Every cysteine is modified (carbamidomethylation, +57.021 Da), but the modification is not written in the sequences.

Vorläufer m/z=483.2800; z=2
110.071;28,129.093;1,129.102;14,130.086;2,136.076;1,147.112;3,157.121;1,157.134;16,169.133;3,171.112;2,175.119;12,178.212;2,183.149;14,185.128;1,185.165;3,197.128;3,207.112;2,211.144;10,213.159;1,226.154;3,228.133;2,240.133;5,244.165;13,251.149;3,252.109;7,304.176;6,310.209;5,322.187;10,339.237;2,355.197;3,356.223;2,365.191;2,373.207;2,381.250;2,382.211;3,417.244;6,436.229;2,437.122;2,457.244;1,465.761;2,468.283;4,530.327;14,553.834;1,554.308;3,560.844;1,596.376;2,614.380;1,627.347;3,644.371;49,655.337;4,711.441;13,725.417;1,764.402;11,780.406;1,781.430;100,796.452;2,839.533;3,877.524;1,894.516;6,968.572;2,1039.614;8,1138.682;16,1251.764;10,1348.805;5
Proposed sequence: AIHNLLER 0.99
Chemical formula: C42H72N14O12
Monoisotopic mass: 964.5454 Da
Mass error: +0.0 ppm
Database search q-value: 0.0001
Precursor neutral mass: 964.545 Da
Fragment ions:
110.071;28 [imm. H],129.093;1 [?],129.102;14 [?],130.086;2 [?],136.076;1 [?],147.112;3 [?],157.121;1 [?],157.134;16 [a2],169.133;3 [?],171.112;2 [?],175.119;12 [y1],178.212;2 [?],183.149;14 [?],185.128;1 [b2],185.165;3 [?],197.128;3 [?],207.112;2 [?],211.144;10 [?],213.159;1 [?],226.154;3 [?],228.133;2 [internal NL],240.133;5 [?],244.165;13 [?],251.149;3 [internal IH],252.109;7 [internal HN],304.176;6 [b3-H2O],310.209;5 [?],322.187;10 [b3],339.237;2 [?],355.197;3 [?],356.223;2 [?],365.191;2 [internal IHN],373.207;2 [?],381.250;2 [?],382.211;3 [y6-H2O^2],417.244;6 [y3],436.229;2 [b4],437.122;2 [?],457.244;1 [?],465.761;2 [?],468.283;4 [?],530.327;14 [y4],553.834;1 [?],554.308;3 [?],560.844;1 [?],596.376;2 [?],614.380;1 [?],627.347;3 [y5-NH3],644.371;49 [y5],655.337;4 [?],711.441;13 [?],725.417;1 [?],764.402;11 [y6-NH3],780.406;1 [?],781.430;100 [y6],796.452;2 [?],839.533;3 [?],877.524;1 [?],894.516;6 [y7],968.572;2 [?],1039.614;8 [?],1138.682;16 [?],1251.764;10 [?],1348.805;5 [?]

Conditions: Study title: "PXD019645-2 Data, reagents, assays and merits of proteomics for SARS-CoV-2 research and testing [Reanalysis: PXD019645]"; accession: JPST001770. The study provides deep-scale proteomes of cell lines used in SARS-CoV-2 research (Calu-3, Caco-2, ACE2-transfected A549 and Vero E6) and follows proteome changes in Vero E6 cells on viral infection. It also builds spectral libraries for DIA and PRM assays of SARS-CoV-2 proteins. Enzyme used for proteolysis: trypsin. Acquisition instrument: Orbitrap Fusion Lumos.